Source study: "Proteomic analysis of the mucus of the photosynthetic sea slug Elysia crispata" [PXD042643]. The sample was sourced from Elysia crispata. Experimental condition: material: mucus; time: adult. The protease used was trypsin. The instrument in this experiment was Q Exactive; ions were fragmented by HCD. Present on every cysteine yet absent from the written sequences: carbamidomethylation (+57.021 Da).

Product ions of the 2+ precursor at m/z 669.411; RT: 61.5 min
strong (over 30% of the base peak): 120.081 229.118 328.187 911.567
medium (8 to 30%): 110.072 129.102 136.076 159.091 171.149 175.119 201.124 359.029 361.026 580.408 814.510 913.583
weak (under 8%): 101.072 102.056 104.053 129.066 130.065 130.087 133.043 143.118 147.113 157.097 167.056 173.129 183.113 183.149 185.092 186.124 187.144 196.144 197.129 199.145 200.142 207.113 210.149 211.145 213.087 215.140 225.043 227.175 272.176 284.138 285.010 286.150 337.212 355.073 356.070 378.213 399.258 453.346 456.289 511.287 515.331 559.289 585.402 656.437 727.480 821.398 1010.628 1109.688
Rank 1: VEVVPSAAALIIR
ID confidence: 99%
Modifications: none | Intensity explained: 52% | Source protein: Large ribosomal subunit protein uL11 (RRG08_015350, A0AAE1A8L4) | Protein positions: 71-83 | Organism: Elysia crispata | Measured neutral mass: 1336.807 Da | Order taken from the database: V1-E2, A9-I12
Interpreted peaks:
102.056: Imm-E
157.097: int(PS-CO)
171.149: int(VV-CO)
175.119: y_1
185.092: int(PS)
197.129: int(VP)
199.145: int(VV)
201.124: a_2
227.175: int(LI)
229.118: b_2
328.187: b_3
456.289: y_9 2+
511.287: int(PSAAAL)
585.402: y_5
656.437: y_6
727.480: y_7
814.510: y_8
911.567: y_9
1010.628: y_10
1109.688: y_11